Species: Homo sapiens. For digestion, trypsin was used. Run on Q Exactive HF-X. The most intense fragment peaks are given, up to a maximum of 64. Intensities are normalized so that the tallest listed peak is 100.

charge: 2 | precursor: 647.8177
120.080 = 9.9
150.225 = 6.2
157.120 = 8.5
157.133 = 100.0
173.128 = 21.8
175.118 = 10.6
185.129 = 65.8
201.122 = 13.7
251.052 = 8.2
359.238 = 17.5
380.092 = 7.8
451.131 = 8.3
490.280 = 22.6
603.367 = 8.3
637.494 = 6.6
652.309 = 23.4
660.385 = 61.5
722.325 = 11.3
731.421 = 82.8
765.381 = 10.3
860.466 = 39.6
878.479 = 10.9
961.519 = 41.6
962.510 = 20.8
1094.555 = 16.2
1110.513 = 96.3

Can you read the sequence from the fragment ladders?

The 2+ precursor at m/z 647.8177 corresponds to a neutral mass of 1293.621 Da.

Series: y; read from: C-terminus; start: water plus a proton (19.018):
y1 175.118: +156.100 = R
y3 359.238: +184.120 = a gap, perhaps A + L/I
y4 490.280: +131.042 = M
y5 603.367: +113.087 = L/I
y6 660.385: +57.018 = G
y7 731.421: +71.036 = A
y8 860.466: +129.045 = E
y9 961.519: +101.053 = T
y10 1110.513: +148.994 = C(+45.99)
Last y -> MH+ (whole peptide): 184.12 = a gap, perhaps A + L/I

These singly charged ions give only part of the sequence: <gap 184.12>C[+45.9877]TEAGLM<gap 184.120>R. L is written for L/I.

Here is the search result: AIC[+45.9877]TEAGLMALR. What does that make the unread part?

Gap 184.12 -> AI (184.121)
Gap 184.120 -> AL (184.121)
The peptide's calculated mass is 1293.624 Da.

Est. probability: 0.99
Explained peaks: 157.133 is a2, 1110.513 is y10, 731.421 is y7, 185.129 is b2, 660.385 is y6, 961.519 is y9, 860.466 is y8, 490.280 is y4, 359.238 is y3, 175.118 is y1, 603.367 is y5, 451.131 is internal C[+45.9877]TEA, 251.052 is internal C[+45.9877]T, 380.092 is internal C[+45.9877]TE